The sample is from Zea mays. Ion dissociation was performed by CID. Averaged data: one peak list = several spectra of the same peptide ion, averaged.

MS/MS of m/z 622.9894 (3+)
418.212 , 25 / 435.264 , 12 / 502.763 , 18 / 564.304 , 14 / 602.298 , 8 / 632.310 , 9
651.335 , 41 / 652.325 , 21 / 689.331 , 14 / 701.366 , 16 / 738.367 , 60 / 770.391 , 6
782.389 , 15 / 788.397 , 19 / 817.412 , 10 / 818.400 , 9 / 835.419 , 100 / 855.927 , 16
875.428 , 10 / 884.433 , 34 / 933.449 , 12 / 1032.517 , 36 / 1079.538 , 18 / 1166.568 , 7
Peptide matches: {"VGFFLHSPFPSSEIFR": "99%"}
Modified residues: none
Calculated monoisotopic mass: 1865.9465 Da
Matched intensity: 83%
Peak labels:
* 418.212 = y7^2
* 435.264 = y3
* 564.304 = b5
* 651.335 = y5
* 701.366 = b6
* 738.367 = y6
* 770.391 = b7-H2O
* 782.389 = y13^2
* 788.397 = b7
* 817.412 = y7-H2O
* 835.419 = y7
* 855.927 = y14^2
* 875.428 = y15-H2O^2
* 884.433 = y15^2
* 1032.517 = b9
* 1079.538 = y9
* 1166.568 = y10